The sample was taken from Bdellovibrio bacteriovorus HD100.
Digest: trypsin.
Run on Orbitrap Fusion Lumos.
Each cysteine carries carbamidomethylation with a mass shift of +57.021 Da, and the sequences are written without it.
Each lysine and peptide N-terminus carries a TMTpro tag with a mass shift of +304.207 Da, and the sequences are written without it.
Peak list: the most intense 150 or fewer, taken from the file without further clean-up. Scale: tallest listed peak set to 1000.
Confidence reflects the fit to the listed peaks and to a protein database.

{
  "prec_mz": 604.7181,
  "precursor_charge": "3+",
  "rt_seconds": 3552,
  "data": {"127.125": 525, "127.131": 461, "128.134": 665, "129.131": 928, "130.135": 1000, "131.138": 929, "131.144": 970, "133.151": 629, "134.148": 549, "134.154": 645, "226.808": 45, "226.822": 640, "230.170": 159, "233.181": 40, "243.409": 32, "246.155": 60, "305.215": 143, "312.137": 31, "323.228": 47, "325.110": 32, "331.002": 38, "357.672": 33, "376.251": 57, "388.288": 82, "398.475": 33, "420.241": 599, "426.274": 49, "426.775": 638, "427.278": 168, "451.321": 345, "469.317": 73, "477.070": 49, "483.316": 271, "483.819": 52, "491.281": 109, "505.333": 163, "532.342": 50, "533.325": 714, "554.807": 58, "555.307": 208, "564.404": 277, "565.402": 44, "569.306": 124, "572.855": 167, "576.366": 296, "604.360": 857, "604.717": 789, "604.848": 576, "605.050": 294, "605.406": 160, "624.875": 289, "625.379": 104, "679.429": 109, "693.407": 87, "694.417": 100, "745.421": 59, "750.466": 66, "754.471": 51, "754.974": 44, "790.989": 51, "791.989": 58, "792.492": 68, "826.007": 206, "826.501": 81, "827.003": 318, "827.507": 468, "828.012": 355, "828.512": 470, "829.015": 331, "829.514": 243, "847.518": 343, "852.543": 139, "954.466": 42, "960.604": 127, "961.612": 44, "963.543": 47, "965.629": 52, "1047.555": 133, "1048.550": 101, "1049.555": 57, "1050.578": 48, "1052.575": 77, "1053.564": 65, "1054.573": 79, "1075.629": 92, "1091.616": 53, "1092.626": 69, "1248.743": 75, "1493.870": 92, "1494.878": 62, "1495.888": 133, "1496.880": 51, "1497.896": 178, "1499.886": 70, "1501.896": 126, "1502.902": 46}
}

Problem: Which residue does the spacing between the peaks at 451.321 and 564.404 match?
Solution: The separation is 113.083, consistent with leucine or isoleucine (L/I) at residue mass 113.084.

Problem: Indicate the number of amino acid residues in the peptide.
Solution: Number of residues: 8.

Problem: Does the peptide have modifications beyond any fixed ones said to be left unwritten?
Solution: No modification to report.

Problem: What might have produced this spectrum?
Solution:
1) KDLPADLK (confidence 99%)

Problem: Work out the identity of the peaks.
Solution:
y1 +K	451.321
y2 +L	564.404
y3 +D	679.429
y4 +A	750.466
y5 +P	847.518
y6 +L	960.604
y7 +D	1075.629
b2 +KD	852.543
b2^2	426.775
b3 +L	965.629
b3^2	483.316
b6 +PAD	1248.743
b6^2	624.875
precursor^3	604.717
tag ion	305.215
reporter ion	127.125
reporter ion	127.131
reporter ion	128.134
reporter ion	129.131
reporter ion	130.135
reporter ion	131.138
reporter ion	131.144
reporter ion	133.151
reporter ion	134.148
reporter ion	134.154
b2^2 iso1	427.278
b3^2 iso1	483.819
y2 iso1	565.402
precursor^3 iso1	605.050
b6^2 iso1	625.379
y6 iso1	961.612

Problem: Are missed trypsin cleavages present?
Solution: The peptide has 1, after K1.